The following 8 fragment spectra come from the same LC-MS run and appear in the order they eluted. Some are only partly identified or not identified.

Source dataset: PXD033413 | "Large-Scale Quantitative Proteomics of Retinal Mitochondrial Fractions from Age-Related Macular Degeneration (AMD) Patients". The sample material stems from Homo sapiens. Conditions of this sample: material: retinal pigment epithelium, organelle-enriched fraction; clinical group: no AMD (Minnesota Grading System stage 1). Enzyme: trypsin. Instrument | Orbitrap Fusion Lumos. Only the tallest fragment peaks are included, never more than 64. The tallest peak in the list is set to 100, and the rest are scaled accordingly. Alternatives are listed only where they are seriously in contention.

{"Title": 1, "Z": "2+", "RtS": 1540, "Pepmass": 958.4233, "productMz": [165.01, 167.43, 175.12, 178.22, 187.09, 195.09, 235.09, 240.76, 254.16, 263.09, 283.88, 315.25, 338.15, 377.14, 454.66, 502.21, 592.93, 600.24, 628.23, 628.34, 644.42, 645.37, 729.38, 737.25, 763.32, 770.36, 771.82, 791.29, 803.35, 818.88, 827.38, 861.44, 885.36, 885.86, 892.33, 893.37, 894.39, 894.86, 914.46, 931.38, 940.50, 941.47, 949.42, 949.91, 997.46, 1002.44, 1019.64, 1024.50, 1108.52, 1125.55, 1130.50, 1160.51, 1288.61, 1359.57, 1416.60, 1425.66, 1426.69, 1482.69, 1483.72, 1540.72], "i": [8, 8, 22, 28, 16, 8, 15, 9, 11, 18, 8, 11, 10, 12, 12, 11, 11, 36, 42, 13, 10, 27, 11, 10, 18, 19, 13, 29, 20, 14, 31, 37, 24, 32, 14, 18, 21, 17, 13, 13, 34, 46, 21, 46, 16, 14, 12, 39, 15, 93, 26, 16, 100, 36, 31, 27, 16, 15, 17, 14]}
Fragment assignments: 645.37 (y5), 861.44 (y7 +SE), 1024.50 (y8 +Y), 1125.55 (y9 +T), 1288.61 (y10 +Y), 1425.66 (y11 +H), 1482.69 (y12 +G), 770.36 (y13++ +G), 827.38 (y14++ +N), 263.09 (b2 +MM), 377.14 (b3 +N), 628.23 (b6 +GGH), 791.29 (b7 +Y), 892.33 (b8 +T), 885.36 (b15++), 628.34 (y5-NH3), 1108.52 (y9-NH3), 818.88 (y14-NH3++), 235.09 (a2), 949.42 (precursor-H2O++), 949.91 (precursor-NH3++), 195.09 (int. GH), 885.86 (b15++ iso1)
Likeliest peptide: MMNGGHYTYSENRVEK
Certainty: confident
Modified residues: none | Formula: C80H122N24O27S2 | Explained intensity: 52% | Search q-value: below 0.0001 | Residues whose order the peaks leave open: S10-E11, N12-E15
Probable second peptide in the scan: RPC[+57.0215]PYEQAQGGDGPEEQ (2+, m/z 959.40): 254.16 (b2), 502.21 (y4), 803.35 (b6), 1002.44 (b8), 1130.50 (b9), 1359.57 (b12)

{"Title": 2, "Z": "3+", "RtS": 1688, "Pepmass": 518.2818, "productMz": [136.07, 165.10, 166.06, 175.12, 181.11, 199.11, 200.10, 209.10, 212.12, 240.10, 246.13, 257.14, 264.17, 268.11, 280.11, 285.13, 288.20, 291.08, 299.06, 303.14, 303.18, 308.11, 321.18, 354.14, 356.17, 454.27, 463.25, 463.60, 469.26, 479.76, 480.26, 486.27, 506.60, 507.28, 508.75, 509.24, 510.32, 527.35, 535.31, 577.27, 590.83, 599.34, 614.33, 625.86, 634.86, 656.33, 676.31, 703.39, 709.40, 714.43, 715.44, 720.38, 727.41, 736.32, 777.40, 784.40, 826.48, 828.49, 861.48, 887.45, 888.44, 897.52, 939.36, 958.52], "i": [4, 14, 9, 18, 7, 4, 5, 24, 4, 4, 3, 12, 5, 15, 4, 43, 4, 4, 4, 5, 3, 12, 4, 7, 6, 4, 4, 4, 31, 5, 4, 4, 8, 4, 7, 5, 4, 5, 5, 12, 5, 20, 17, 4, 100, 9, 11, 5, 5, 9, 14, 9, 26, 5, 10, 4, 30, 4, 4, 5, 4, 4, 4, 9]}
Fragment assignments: 175.12 (y1 +R), 527.35 (y4 +PVR), 264.17 (y4++), 535.31 (y9++), 599.34 (y10++ +Q), 634.86 (y11++ +A), 703.39 (y12++ +H), 469.26 (y12+++), 285.13 (b2 +FH), 356.17 (b3 +A), 510.32 (y4-NH3), 590.83 (y10-NH3++), 625.86 (y11-H2O++), 257.14 (a2)
Likeliest peptide: FHAQVSQVEPVRR
Certainty: confident
Modified residues: none | Formula: C68H109N23O19 | Explained intensity: 40% | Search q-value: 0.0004 | Residues whose order the peaks leave open: V5-E9, P10-R12

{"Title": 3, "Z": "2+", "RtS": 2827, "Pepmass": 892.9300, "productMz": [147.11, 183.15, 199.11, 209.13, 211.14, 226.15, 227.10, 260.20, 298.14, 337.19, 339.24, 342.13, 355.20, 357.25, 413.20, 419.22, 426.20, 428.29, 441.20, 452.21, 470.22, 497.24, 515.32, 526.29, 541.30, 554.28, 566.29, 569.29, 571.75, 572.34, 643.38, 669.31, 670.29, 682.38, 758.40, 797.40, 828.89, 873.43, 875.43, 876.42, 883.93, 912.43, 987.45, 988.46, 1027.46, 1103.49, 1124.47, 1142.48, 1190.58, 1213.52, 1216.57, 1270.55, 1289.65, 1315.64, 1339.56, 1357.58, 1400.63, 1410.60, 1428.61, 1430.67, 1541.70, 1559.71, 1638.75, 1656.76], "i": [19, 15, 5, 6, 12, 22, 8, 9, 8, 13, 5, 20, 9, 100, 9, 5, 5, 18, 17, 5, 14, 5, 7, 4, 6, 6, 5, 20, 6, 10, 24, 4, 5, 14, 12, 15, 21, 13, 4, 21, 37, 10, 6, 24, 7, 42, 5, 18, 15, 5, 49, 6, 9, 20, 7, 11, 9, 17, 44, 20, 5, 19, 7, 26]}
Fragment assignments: 147.11 (y1 +K), 260.20 (y2 +L), 357.25 (y3 +P), 428.29 (y4 +A), 515.32 (y5 +S), 572.34 (y6 +G), 643.38 (y7 +A), 758.40 (y8 +D), 873.43 (y9 +D), 988.46 (y10 +D), 1103.49 (y11 +D), 1216.57 (y12 +L), 1315.64 (y13 +V), 1430.67 (y14 +D), 1559.71 (y15 +E), 1656.76 (y16 +P), 828.89 (y16++), 226.15 (b2 +KP), 355.20 (b3 +E), 470.22 (b4 +D), 569.29 (b5 +V), 682.38 (b6 +L), 797.40 (b7 +D), 912.43 (b8 +D), 1027.46 (b9 +D), 1142.48 (b10 +D), 571.75 (b10++), 1213.52 (b11 +A), 1270.55 (b12 +G), 1357.58 (b13 +S), 1428.61 (b14 +A), 1638.75 (b16 +PL), 339.24 (y3-H2O), 1541.70 (y15-H2O), 209.13 (b2-NH3), 337.19 (b3-H2O), 452.21 (b4-H2O), 1124.47 (b10-H2O), 1339.56 (b13-H2O), 670.29 (b13-H2O++), 1410.60 (b14-H2O), 541.30 (a5), 883.93 (precursor-H2O++), 183.15 (int. PL-CO), 199.11 (int. PE-CO), 211.14 (int. PL), 227.10 (int. PE), 342.13 (int. PED), 441.20 (int. PEDV), 554.28 (int. PEDVL), 669.31 (int. PEDVLD)
Likeliest peptide: KPEDVLDDDDAGSAPLK
Certainty: confident
Modified residues: none | Formula: C75H121N19O31 | Explained intensity: 89% | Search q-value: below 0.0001 | Residues whose order the peaks leave open: none

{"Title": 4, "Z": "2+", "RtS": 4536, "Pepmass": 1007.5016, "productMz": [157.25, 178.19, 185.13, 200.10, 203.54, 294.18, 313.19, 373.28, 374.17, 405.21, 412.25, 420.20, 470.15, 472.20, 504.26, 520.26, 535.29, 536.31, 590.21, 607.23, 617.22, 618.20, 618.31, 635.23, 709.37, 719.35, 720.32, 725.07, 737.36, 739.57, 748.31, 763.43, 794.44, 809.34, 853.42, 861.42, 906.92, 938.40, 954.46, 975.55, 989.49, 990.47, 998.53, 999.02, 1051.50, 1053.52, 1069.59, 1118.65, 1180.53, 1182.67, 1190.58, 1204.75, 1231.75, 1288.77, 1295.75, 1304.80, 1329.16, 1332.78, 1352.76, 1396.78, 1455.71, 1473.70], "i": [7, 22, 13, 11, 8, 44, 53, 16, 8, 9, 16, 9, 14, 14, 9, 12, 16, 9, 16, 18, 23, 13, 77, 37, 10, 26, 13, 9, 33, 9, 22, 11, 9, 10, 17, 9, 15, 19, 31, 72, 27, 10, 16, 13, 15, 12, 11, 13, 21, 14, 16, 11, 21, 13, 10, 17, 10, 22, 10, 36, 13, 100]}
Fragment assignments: 294.18 (y2 +FK), 536.31 (y4 +LE), 853.42 (y7 +GME), 954.46 (y8 +T), 1053.52 (y9 +V), 1190.58 (y10 +H), 1473.70 (y13 +PGE), 737.36 (y13++), 185.13 (b2 +LA), 313.19 (b3 +Q), 412.25 (b4 +V), 405.21 (y3-H2O), 906.92 (y16-NH3++), 374.17 (int. MEL)
Likeliest peptide: LAQVEPGEHVTGMELEFK
Certainty: confident
Modified residues: none | Formula: C89H140N22O29S | Explained intensity: 31% | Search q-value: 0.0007 | Residues whose order the peaks leave open: L1-A2, P6-E8, G12-E14, L15-E16, F17-K18
Probable second peptide in the scan: RPLM[+15.9949]VLGSQALLTPTSADK (2+, m/z 1007.55): 420.20 (y4), 618.31 (y6), 719.35 (y7), 1295.75 (b12)

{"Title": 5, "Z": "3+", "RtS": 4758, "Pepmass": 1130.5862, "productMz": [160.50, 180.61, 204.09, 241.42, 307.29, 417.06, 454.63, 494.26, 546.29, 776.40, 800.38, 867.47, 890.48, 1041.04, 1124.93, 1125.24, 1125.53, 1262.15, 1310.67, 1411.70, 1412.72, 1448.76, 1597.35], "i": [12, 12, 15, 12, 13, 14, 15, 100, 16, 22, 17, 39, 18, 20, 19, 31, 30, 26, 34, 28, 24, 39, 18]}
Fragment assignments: 494.26 (y4), 867.47 (y7 +PLY), 1125.53 (y9 +EE), 1310.67 (y11 +GK), 1411.70 (y12 +T), 776.40 (b14++), 1262.15 (b23++), 1448.76 (b26++ +PLY), 1124.93 (precursor-NH3+++)
Likeliest peptide: KFEEPRPGFHGVLGINSITGKEEPLYPSYK
Certainty: possible

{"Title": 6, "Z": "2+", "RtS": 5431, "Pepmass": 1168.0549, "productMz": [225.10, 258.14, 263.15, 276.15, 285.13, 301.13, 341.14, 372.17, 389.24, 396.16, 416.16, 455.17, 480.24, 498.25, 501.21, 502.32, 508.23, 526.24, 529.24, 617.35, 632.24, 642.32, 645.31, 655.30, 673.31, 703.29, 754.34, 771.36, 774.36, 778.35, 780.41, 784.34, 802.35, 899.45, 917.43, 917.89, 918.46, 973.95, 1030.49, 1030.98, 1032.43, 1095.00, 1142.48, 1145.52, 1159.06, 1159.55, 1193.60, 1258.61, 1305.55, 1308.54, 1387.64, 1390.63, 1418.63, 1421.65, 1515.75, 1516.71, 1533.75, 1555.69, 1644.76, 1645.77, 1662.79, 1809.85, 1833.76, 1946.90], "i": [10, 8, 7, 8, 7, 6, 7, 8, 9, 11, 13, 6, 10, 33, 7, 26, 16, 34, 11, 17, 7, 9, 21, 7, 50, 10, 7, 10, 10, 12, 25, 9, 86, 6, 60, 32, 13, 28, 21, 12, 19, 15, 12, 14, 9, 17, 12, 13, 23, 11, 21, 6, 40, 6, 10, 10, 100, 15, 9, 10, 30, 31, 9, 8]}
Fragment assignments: 276.15 (y2 +EK), 389.24 (y3 +L), 502.32 (y4 +L), 617.35 (y5 +D), 780.41 (y6 +Y), 1193.60 (y9 +YIH), 1533.75 (y12 +PNE), 1662.79 (y13 +E), 1809.85 (y14 +F), 526.24 (b5), 673.31 (b6 +F), 802.35 (b7 +E), 1142.48 (b10 +PNE), 1305.55 (b11 +Y), 1418.63 (b12 +I), 1555.69 (b13 +H), 778.35 (b13++), 1833.76 (b15 +YD), 973.95 (b16++ +L), 1030.49 (b17++ +L), 1095.00 (b18++ +E), 258.14 (y2-H2O), 899.45 (y7-H2O), 1515.75 (y12-H2O), 1516.71 (y12-NH3), 1644.76 (y13-H2O), 1645.77 (y13-NH3), 508.23 (b5-H2O), 655.30 (b6-H2O), 784.34 (b7-H2O), 498.25 (a5), 645.31 (a6), 1390.63 (a12), 1159.06 (precursor-H2O++), 1159.55 (precursor-NH3++), 225.10 (int. SH), 285.13 (int. HF), 301.13 (int. HY), 341.14 (int. EPN), 372.17 (int. SHF), 416.16 (int. HYD), 529.24 (int. IHYD), 754.34 (int. PNEYIH)
Likeliest peptide: VAMSHFEPNEYIHYDLLEK
Certainty: confident
Modified residues: none | Formula: C107H155N25O32S | Explained intensity: 74% | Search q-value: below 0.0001 | Residues whose order the peaks leave open: V1-H5, P8-E10

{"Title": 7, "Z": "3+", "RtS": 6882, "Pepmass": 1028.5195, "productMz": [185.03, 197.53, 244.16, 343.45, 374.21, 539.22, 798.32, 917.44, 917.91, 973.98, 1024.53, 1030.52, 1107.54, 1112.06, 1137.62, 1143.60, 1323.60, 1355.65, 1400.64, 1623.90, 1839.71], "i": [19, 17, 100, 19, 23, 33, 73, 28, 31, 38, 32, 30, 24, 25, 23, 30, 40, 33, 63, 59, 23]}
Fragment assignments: 244.16 (y2 +PK), 1024.53 (y10), 1137.62 (y11 +L), 1623.90 (y15), 539.22 (b5), 798.32 (b7 +C[+57.0215]V), 1107.54 (b10 +PVL), 1323.60 (b12 +SE), 917.44 (b16++), 973.98 (b17++ +I), 1030.52 (b18++ +L), 1112.06 (b19++ +Y), 1355.65 (b25-NH3++), 374.21 (int. PLY)
Likeliest peptide: AQSHDC[+57.0215]VPVLSEHPLYILYTSGTTGLPK
Certainty: probable
Modified residues: carbamidomethylation on C6 | Formula: C138H215N35O43S | Explained intensity: 73% | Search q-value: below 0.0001 | Residues whose order the peaks leave open: A1-D5, C6-V7, P8-L10, S11-E12, P14-Y16, T20-L26, P27-K28

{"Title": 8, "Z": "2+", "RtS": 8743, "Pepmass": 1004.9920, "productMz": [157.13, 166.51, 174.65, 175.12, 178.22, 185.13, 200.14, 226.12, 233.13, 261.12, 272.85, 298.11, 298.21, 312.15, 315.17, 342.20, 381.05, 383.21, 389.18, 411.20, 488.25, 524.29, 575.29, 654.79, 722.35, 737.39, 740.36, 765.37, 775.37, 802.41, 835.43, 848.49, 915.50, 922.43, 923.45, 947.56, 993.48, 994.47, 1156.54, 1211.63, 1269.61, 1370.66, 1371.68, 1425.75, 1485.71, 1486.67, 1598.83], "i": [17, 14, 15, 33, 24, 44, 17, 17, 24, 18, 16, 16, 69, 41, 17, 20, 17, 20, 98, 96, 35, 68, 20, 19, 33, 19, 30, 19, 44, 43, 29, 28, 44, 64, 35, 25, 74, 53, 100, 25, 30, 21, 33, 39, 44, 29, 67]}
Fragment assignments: 175.12 (y1 +R), 775.37 (y7), 922.43 (y8 +F), 993.48 (y9 +A), 1156.54 (y10 +Y), 1269.61 (y11 +L), 1370.66 (y12 +T), 1485.71 (y13 +D), 298.11 (b2 +[-17.0265]-QW), 411.20 (b3 +L), 524.29 (b4 +I), 740.36 (b6 +DT), 722.35 (b6-H2O), 835.43 (b7-H2O), 383.21 (a3), 342.20 (int. LID)
Likeliest peptide: [-17.0265]-QWLIDTLYAFNSGNVER
Certainty: confident
Modified residues: cyclisation to pyroglutamate on the N-terminus | Formula: C92H133N23O28 | Explained intensity: 42% | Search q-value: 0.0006 | Residues whose order the peaks leave open: Q1-W2, N11-E16